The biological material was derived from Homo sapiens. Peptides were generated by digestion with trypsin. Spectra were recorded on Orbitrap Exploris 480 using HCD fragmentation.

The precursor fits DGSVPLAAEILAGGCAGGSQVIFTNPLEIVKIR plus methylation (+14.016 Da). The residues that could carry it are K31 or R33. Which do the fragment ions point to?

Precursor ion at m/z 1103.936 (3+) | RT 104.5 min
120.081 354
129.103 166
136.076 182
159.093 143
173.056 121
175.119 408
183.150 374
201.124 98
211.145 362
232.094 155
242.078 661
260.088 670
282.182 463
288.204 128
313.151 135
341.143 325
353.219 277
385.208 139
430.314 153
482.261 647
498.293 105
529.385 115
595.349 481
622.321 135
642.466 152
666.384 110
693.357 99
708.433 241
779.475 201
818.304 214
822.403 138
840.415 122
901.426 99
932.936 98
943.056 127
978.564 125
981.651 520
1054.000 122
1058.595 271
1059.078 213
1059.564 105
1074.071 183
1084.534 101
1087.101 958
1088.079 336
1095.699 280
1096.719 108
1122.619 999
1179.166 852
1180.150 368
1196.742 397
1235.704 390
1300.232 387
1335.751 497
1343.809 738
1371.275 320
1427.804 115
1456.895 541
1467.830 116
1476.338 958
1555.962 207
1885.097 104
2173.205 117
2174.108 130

Site = K31; peptide = DGSVPLAAEILAGGCAGGSQVIFTNPLEIVK[Methyl]IR. A fit to y1+ at 175.119 and y2+ at 288.204 is obtained with K31 and not with R33.

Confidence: highly likely
Fragment ions: 175.119 y1+, 288.204 y2+, 430.314 y3+, 529.385 y4+, 642.466 y5+, 981.651 y8+, 1095.699 y9+, 1196.742 y10+, 1343.809 y11+, 1456.895 y12+, 1555.962 y13+, 1885.097 y17+, 943.056 y17++, 978.564 y18++, 1058.595 y20++, 2173.205 y21+, 1087.101 y21++, 1122.619 y22++, 1179.166 y23++, 1235.704 y24++, 1300.232 y25++, 1335.751 y26++, 1371.275 y27++, 1427.804 y28++, 1476.338 y29++, 173.056 b2+, 260.088 b3+, 840.415 b9+, 1467.830 y29-NH3++, 242.078 b3-H2O+, 341.143 b4-H2O+, 622.321 b7-H2O+, 693.357 b8-H2O+, 822.403 b9-H2O+, 232.094 a3+, 183.150 int(PL-CO), 211.145 int(PL), 282.182 int(PLA), 313.151 int(TNP), 353.219 int(PLAA), 385.208 int(LAAE), 482.261 int(PLAAE), 595.349 int(PLAAEI), 120.081 imm F